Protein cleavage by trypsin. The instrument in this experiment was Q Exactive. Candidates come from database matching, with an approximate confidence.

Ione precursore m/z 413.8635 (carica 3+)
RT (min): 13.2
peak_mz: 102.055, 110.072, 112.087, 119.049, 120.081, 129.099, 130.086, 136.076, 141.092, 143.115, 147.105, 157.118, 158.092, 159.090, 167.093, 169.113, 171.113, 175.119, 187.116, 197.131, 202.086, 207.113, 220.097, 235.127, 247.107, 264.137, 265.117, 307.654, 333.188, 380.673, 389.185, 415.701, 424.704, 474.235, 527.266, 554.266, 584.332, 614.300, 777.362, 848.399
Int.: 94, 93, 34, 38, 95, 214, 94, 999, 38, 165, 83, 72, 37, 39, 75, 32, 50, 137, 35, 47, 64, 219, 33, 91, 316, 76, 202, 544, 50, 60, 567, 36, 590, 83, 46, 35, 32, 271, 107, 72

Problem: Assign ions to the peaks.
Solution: 175.119 (y1 +R), 333.188 (y3 +TG), 527.266 (y4 +H(+57.02)), 264.137 (y4++), 614.300 (y5 +S), 307.654 (y5++), 777.362 (y6 +Y), 389.185 (y6++), 848.399 (y7 +A), 424.704 (y7++), 474.235 (y8++ +V), 158.092 (y1-NH3), 380.673 (y6-NH3++), 415.701 (y7-H2O++), 102.055 (a1), 265.117 (a2), 171.113 (internal-VA), 110.072 (immonium H), 112.087 (immonium R-NH3), 136.076 (immonium Y)

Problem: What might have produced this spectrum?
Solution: EYVAYSH(+57.02)TGR [90%]

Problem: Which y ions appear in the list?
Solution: y1, y3, y4, y5, y6, y7 and y8.

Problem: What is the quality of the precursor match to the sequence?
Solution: The calculated m/z is 413.8633, so the error is +0.5 ppm.

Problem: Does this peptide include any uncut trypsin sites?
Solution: None.